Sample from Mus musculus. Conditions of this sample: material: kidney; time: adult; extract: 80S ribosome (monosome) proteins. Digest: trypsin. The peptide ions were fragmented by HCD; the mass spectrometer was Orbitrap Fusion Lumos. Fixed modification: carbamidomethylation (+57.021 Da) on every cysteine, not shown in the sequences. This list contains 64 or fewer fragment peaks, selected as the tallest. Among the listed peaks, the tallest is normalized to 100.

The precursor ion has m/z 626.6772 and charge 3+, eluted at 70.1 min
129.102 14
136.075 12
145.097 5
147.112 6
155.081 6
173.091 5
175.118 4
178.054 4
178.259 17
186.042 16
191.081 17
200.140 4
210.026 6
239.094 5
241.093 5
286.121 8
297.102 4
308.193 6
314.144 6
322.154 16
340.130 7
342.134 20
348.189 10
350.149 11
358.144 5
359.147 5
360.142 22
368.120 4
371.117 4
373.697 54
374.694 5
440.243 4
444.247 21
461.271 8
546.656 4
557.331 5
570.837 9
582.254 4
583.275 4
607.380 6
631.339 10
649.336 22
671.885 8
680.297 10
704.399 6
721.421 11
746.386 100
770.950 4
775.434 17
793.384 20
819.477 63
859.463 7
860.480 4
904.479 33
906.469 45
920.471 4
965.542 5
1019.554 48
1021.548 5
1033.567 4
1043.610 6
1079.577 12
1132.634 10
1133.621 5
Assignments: 129.102 a2; 147.112 y1; 155.081 internal-PG; 286.121 internal-PGM; 348.189 y4; 373.697 y8++; 444.247 y5-NH3; 461.271 y5; 649.336 y7; 680.297 b7; 746.386 y8; 793.384 b8; 859.463 y9; 906.469 b9; 1019.554 b10; 1132.634 b11
Best candidate: VGEGEHAILLLPGMLGSGK (99%)
Calculated monoisotopic mass: 1877.0081 Da | Precursor mass error: +0.9 ppm | Intensity explained: 47% | Backbone bonds with an ion: 9 of 18 | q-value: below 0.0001 | Precursor neutral mass: 1877.010 Da | Residues the ladder does not order: V1-A7, G13-M14, G16-G18
Probable co-eluting peptide: YWEAFLPEAK, 2+, precursor 627.31. Ions: 350.149 b2; 557.331 y5; 704.399 y6; 775.434 y7; 904.479 y8